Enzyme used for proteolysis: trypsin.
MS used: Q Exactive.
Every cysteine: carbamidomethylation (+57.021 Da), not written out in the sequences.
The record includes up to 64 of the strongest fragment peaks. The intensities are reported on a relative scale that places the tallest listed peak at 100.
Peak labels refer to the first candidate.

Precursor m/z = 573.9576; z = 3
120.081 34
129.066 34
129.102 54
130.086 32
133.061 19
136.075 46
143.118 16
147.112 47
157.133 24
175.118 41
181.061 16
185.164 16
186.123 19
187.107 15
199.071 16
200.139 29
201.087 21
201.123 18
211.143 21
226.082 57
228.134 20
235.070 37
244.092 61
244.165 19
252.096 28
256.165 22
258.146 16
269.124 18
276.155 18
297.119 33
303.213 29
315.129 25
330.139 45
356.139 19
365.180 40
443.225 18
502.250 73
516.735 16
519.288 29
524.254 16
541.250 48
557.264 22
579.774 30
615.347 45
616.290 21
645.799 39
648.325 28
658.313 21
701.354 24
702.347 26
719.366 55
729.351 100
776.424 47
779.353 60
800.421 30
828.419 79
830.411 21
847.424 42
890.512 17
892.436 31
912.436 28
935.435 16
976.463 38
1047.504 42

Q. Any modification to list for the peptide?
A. No, there is none to report.

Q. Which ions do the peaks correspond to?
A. y1+ at 147.11, y2+ at 276.16, y4+ at 502.25, y5+ at 616.29, y6+ at 779.35, y7+ at 892.44, b5+ at 557.26, b6+ at 658.31, b7+ at 729.35, b7++ at 365.18, b8+ at 828.42, y1-H2O+ at 129.10, y1-NH3+ at 130.09, y2-H2O+ at 258.15, a7+ at 701.35, a8+ at 800.42, immonium Y at 136.08

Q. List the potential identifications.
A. {"TSRPDTAVIYNPEEK": "high, 99%"}
Another precursor seems to contribute: ENALDQAEQAETDRK [z=3] - b2+ at 244.09, y2+ at 303.21, b3+ at 315.13, y4+ at 519.29, y5+ at 648.33, y6+ at 719.37, y7+ at 847.42, y8+ at 976.46, y9+ at 1047.50